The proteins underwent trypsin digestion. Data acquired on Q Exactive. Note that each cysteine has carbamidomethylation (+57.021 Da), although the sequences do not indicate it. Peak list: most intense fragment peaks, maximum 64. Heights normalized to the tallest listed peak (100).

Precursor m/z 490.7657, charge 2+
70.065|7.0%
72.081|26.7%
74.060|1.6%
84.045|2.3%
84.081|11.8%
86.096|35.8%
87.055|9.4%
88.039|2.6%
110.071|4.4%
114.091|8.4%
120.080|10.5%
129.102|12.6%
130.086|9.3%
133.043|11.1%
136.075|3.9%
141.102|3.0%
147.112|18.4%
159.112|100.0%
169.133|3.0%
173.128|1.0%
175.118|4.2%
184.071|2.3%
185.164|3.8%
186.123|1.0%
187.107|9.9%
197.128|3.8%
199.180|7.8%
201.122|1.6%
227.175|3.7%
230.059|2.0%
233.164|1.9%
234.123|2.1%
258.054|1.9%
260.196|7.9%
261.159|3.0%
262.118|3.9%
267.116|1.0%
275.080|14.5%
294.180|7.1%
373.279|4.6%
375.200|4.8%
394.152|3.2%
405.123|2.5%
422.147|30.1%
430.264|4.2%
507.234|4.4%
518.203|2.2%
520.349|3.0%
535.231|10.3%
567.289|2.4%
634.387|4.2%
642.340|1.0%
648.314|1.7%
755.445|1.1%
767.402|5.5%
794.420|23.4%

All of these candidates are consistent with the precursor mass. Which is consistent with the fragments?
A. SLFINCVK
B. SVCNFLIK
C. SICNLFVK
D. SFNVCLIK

B, i.e. SVCNFLIK. In terms of matched b and y ions, the counts are 2 for A, 7 for B, 2 for C and 3 for D.

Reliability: 99%
Fragment annotation:
mz,ion
72.081,immonium V
84.081,immonium K-NH3
86.096,immonium L/I
87.055,immonium N
120.080,immonium F
129.102,y1-H2O
130.086,y1-NH3
133.043,immonium C(cam)
147.112,y1
159.112,a2
187.107,b2
199.180,int LI-CO
227.175,int LI
233.164,int FL-CO
234.123,int NF-CO
260.196,y2
261.159,int FL
262.118,int NF
275.080,int CN
373.279,y3
375.200,int NFL
422.147,int CNF
520.349,y4
535.231,int CNFL
634.387,y5
794.420,y6